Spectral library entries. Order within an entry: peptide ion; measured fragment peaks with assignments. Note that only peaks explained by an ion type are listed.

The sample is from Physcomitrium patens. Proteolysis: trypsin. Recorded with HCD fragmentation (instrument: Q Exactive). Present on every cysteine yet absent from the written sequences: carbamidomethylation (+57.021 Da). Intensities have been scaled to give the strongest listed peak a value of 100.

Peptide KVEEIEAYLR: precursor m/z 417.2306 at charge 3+
<peaks>
m/z=651.346 y=54 ion=y5
m/z=633.337 y=47 ion=y5-H2O
m/z=522.302 y=100 ion=y4
m/z=486.256 y=44 ion=b4
m/z=451.267 y=61 ion=y3
m/z=288.202 y=66 ion=y2
m/z=175.119 y=63 ion=y1
m/z=158.092 y=19 ion=y1-NH3
m/z=136.076 y=61 ion=imm(Y)
m/z=102.055 y=84 ion=imm(E)
</peaks>
Chance of being right: 99%

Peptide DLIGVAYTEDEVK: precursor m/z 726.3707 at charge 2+
<peaks>
m/z=1110.540 y=74 ion=y10
m/z=954.449 y=86 ion=y8
m/z=883.396 y=26 ion=y7
m/z=399.224 y=23 ion=b4
m/z=342.203 y=18 ion=b3
m/z=229.118 y=100 ion=b2
m/z=228.134 y=15 ion=internal-GVA
m/z=201.123 y=81 ion=a2
m/z=171.113 y=12 ion=internal-IG
m/z=147.113 y=13 ion=y1
m/z=136.075 y=32 ion=imm(Y)
m/z=130.086 y=13 ion=y1-NH3
</peaks>
Chance of being right: 99%

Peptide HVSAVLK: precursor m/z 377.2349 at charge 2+
<peaks>
m/z=616.397 y=14 ion=y6
m/z=517.331 y=18 ion=y5
m/z=494.274 y=32 ion=b5
m/z=466.279 y=7 ion=a5
m/z=395.204 y=22 ion=b4
m/z=324.169 y=5 ion=b3
m/z=260.196 y=18 ion=y2
m/z=258.145 y=13 ion=internal-VSA
m/z=237.135 y=50 ion=b2
m/z=209.140 y=50 ion=a2
m/z=147.113 y=50 ion=y1
m/z=130.087 y=48 ion=y1-NH3
m/z=129.102 y=40 ion=y1-H2O
m/z=110.072 y=100 ion=imm(H)
</peaks>
Chance of being right: 99%

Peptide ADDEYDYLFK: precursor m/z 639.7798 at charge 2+
<peaks>
m/z=1092.477 y=45 ion=y8
m/z=977.463 y=28 ion=y7
m/z=848.419 y=50 ion=y6
m/z=302.098 y=76 ion=b3
m/z=294.181 y=54 ion=y2
m/z=279.098 y=33 ion=internal-YD
m/z=245.077 y=38 ion=internal-DE
m/z=187.071 y=100 ion=b2
m/z=159.076 y=71 ion=a2
m/z=147.113 y=31 ion=y1
m/z=136.076 y=38 ion=imm(Y)
m/z=130.086 y=31 ion=y1-NH3
m/z=129.103 y=50 ion=y1-H2O
m/z=120.081 y=40 ion=imm(F)
</peaks>
Chance of being right: 99%

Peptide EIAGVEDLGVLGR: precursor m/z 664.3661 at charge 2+
<peaks>
m/z=1085.603 y=54 ion=y11
m/z=1014.563 y=46 ion=y10
m/z=858.468 y=76 ion=y8
m/z=729.421 y=29 ion=y7
m/z=614.396 y=28 ion=y6
m/z=501.312 y=23 ion=y5
m/z=353.183 y=28 ion=b4-H2O
m/z=345.224 y=23 ion=y3
m/z=296.159 y=27 ion=b3-H2O
m/z=243.134 y=30 ion=b2
m/z=232.140 y=24 ion=y2
m/z=229.118 y=9 ion=internal-VE
m/z=225.123 y=13 ion=b2-H2O
m/z=215.139 y=100 ion=a2
m/z=201.123 y=18 ion=internal-VE-CO
m/z=175.119 y=12 ion=y1
m/z=102.055 y=17 ion=a1
</peaks>
Chance of being right: 99%